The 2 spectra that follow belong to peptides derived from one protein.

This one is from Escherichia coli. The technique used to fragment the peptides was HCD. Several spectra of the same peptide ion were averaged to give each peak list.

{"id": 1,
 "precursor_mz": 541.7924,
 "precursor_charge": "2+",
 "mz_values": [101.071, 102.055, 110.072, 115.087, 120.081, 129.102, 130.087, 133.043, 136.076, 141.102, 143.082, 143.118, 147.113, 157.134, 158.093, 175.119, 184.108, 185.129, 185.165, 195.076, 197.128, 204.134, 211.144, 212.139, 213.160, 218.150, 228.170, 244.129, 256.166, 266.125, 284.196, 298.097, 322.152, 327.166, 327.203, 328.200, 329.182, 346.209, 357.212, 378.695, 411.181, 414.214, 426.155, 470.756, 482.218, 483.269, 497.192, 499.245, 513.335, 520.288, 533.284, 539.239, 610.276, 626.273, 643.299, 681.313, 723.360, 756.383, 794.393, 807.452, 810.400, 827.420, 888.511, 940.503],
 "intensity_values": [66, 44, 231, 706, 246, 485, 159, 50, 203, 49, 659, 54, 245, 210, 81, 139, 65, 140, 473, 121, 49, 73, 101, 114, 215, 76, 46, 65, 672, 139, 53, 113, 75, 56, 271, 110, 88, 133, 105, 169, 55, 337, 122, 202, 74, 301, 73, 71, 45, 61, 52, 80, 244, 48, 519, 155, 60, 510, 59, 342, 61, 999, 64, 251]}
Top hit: (+43.01)-VIALC(+57.02)HQAK
Match confidence: 99%
Not ruled out: none
Assignments: 101.07 Imm-Q, 110.07 Imm-H, 115.09 a1, 129.10 y1-H2O, 130.09 y1-NH3, 133.04 Imm-C(cam), 143.08 b1, 147.11 y1, 157.13 internal IA-CO, 185.13 internal IA, 218.15 y2, 228.17 a2, 256.17 b2, 266.13 internal HQ, 298.10 internal C(+57.02)H, 322.15 y5++, 327.20 b3, 328.20 y3-H2O, 329.18 y3-NH3, 346.21 y3, 378.70 y6++, 411.18 internal LC(+57.02)H, 414.21 y7++, 426.16 internal C(+57.02)HQ, 470.76 y8++, 482.22 internal ALC(+57.02)H, 483.27 y4, 497.19 internal C(+57.02)HQA, 533.28 parent-NH3++, 539.24 internal LC(+57.02)HQ, 626.27 y5-NH3, 643.30 y5, 756.38 y6, 810.40 y7-NH3, 827.42 y7, 940.50 y8

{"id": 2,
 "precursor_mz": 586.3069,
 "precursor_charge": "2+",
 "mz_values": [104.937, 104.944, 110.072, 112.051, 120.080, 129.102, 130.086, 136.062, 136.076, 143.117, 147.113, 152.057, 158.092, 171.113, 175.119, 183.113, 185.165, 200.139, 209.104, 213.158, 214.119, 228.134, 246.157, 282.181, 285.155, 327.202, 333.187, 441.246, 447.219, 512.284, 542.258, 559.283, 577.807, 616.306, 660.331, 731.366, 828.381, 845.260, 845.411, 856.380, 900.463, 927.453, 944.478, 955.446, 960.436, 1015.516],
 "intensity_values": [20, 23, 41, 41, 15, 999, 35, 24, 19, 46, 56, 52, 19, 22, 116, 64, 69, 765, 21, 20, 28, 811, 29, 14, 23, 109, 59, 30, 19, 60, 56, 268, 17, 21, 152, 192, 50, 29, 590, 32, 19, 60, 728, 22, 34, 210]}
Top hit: (+57.02)-VAVNATPESAR
Match confidence: 99%
Not ruled out: none
Assignments: 129.10 a1, 143.12 internal AV-CO, 158.09 y1-NH3, 171.11 internal AV, 175.12 y1, 200.14 a2, 214.12 internal VN, 228.13 b2, 246.16 y2, 285.16 internal AVN, 327.20 b3, 333.19 y3, 441.25 b4, 512.28 b5, 542.26 y5-NH3, 559.28 y5, 660.33 y6, 731.37 y7, 828.38 y8-NH3, 845.41 y8, 927.45 y9-NH3, 944.48 y9, 1015.52 y10

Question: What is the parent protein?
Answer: Deoxyribose-phosphate aldolase (deoC, P0A6L0).

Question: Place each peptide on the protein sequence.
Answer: VIALCHQAK (29-37), VAVNATPESAR (173-183).

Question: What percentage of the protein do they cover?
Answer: That is 20 of 259 residues, so 8%.